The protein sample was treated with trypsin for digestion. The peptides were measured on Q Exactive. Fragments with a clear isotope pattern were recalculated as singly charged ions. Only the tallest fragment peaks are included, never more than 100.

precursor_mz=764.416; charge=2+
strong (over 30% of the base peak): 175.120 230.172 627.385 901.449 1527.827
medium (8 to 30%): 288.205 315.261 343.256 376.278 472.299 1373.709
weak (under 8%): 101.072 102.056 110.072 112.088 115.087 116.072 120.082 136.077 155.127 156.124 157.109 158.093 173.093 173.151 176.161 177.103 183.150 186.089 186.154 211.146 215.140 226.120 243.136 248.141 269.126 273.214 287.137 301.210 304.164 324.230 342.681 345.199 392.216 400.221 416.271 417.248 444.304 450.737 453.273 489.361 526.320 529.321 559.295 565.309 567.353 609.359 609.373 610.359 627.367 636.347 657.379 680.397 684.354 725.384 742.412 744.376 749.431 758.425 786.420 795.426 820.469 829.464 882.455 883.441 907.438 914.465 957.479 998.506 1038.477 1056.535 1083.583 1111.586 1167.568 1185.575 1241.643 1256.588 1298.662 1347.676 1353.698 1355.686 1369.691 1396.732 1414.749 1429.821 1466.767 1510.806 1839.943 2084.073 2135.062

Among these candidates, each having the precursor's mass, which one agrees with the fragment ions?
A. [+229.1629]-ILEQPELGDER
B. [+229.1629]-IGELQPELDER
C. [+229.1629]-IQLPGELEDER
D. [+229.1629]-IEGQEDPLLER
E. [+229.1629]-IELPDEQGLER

D, peptide [+229.1629]-IEGQEDPLLER. Matched b and y fragment ions: 5 for A, 6 for B, 5 for C, 15 for D and 9 for E.

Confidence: 0.99
Ions assigned: {"immonium Q": 101.072, "immonium E": 102.056, "immonium R-NH3": 112.088, "y1-H2O": 157.109, "y1-NH3": 158.093, "y1": 175.120, "internal PL-CO": 183.150, "internal GQ": 186.089, "internal PL": 211.146, "internal LE-CO": 215.140, "tag ion": 230.172, "internal LE": 243.136, "y2-NH3": 287.137, "y2": 304.164, "a1": 315.261, "internal PLL": 324.230, "b1": 343.256, "y3-NH3": 400.221, "y3": 417.248, "a2": 444.304, "internal PLLE": 453.273, "b2": 472.299, "b3": 529.321, "y5-H2O": 609.373, "y5-NH3": 610.359, "y5": 627.385, "b4": 657.379, "y6-NH3": 725.384, "y6": 742.412, "a5": 758.425, "b5": 786.420, "b6-H2O": 883.441, "b6": 901.449, "b7": 998.506, "y9": 1056.535, "b8": 1111.586, "y10-H2O": 1167.568, "y10": 1185.575, "p": 1527.827}